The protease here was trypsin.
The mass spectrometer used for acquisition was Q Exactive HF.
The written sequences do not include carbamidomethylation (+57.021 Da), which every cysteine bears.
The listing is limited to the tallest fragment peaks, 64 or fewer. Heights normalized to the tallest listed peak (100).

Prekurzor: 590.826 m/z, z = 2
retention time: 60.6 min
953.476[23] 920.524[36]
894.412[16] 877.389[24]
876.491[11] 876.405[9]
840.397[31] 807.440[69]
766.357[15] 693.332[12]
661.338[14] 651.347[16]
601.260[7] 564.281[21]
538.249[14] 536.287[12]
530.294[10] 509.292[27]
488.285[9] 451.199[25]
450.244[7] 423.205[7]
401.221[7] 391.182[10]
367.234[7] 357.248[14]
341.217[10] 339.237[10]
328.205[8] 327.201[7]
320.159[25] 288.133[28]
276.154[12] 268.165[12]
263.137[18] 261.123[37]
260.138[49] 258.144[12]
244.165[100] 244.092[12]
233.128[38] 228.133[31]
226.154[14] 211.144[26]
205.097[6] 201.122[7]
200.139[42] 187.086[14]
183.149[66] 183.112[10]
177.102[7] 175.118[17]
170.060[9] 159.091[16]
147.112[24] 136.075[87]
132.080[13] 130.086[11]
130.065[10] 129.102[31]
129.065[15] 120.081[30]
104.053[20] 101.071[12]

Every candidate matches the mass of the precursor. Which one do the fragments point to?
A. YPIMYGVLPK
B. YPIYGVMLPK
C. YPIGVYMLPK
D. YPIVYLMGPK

The answer is C.

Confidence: 0.99
Annotation: 104.053 = Imm-M, 129.102 = y1-H2O, 130.086 = y1-NH3, 136.075 = Imm-Y, 147.112 = y1, 226.154 = y2-H2O, 233.128 = a2, 244.165 = y2, 261.123 = b2, 268.165 = int(PIG), 320.159 = int(GVY), 339.237 = y3-H2O, 357.248 = y3, 367.234 = int(PIGV), 451.199 = int(GVYM), 488.285 = y4, 509.292 = y9^2, 530.294 = b5, 651.347 = y5, 661.338 = int(PIGVYM), 807.440 = y7, 920.524 = y8
Likely interfering peptide: TWQDIFDEK, 2+, precursor 591.28. Ions: 276.154 = y2, 288.133 = b2, 391.182 = y3, 538.249 = y4, 766.357 = y6, 894.412 = y7